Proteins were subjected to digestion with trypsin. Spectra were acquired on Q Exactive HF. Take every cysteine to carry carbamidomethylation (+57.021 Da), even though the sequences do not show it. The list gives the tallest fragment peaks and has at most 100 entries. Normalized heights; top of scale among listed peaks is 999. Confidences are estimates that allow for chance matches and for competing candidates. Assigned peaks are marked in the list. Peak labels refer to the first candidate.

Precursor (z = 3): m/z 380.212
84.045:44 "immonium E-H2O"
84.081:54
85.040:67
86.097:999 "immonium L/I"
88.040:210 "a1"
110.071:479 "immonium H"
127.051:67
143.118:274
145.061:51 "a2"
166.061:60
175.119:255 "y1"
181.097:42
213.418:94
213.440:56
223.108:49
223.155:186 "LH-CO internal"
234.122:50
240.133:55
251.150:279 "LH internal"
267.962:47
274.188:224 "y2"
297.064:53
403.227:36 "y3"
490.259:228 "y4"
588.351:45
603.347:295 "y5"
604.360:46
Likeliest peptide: DGLLHISEVR (probable)
Mods: none | Molecular formula: C49H83N15O16 | Calculated mass: 1137.6142 Da | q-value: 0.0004 | Residues the ladder does not order: D1-H5